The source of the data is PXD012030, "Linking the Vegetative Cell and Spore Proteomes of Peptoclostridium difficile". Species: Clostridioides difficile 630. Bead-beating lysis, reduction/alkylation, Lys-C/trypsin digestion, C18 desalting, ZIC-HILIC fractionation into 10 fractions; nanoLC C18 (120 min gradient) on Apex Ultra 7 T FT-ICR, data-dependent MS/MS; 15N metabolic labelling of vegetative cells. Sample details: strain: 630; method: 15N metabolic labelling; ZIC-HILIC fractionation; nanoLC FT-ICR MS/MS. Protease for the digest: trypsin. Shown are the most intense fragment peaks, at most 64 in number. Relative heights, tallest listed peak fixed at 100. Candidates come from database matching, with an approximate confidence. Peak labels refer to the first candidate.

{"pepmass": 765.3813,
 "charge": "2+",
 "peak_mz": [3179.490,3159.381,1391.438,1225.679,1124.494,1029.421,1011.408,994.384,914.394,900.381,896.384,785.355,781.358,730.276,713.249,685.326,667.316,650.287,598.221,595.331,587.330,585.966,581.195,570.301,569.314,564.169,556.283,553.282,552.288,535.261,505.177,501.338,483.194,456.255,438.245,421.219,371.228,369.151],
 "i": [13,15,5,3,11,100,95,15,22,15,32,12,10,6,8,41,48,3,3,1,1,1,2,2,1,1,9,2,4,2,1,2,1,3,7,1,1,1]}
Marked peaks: {"y4": 501.338, "b4": 456.255, "b5 +N": 570.301, "b6 +D": 685.326, "b8 +ND": 914.394, "b9 +D": 1029.421, "y3-17": 371.228, "b4-18": 438.245, "b5-18": 552.288, "b6-18": 667.316, "b7-18": 781.358, "b8-18": 896.384, "b9-18": 1011.408, "b10-18": 1124.494}
Proposed peptides:
#1 EGIRNDNDDIQIK 90%
Molecular formula: C62H104N20O25
Calculated monoisotopic mass: 1528.7481 Da
Precursor mass error: -0.1 ppm
Explained intensity: 76%
Cleavages seen: 5 of 12
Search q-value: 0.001
Source protein: Spore coat protein (sipL, Q181G7)
Location: 329-341
Residues the ladder does not order: E1-R4, N7-D8, I10-K13